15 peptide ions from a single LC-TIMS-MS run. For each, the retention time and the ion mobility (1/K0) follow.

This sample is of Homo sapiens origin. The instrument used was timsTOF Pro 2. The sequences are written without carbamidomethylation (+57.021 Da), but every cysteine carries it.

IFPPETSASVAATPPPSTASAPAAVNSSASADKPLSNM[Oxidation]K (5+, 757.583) RT 65.9 min; 1/K0 = 1.064
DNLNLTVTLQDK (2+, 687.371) RT 75.2 min; 1/K0 = 1.025
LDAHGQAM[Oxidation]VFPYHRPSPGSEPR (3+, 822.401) RT 43.4 min; 1/K0 = 0.981
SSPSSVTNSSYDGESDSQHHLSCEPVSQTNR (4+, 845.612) RT 41.8 min; 1/K0 = 1.018
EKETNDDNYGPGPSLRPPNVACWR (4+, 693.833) RT 63.0 min; 1/K0 = 1.009
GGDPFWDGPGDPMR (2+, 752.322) RT 72.0 min; 1/K0 = 0.989
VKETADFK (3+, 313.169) RT 32.1 min; 1/K0 = 0.704
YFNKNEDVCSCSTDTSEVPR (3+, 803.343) RT 45.7 min; 1/K0 = 0.951
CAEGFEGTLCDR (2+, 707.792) RT 50.8 min; 1/K0 = 1.019
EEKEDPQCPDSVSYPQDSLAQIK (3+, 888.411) RT 60.6 min; 1/K0 = 1.016
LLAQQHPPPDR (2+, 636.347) RT 31.0 min; 1/K0 = 0.990
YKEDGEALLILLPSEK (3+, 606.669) RT 80.6 min; 1/K0 = 0.960
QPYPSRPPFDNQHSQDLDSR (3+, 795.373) RT 46.0 min; 1/K0 = 0.945
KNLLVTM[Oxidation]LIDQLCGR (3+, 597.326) RT 87.1 min; 1/K0 = 0.853
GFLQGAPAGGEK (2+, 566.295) RT 45.5 min; 1/K0 = 0.898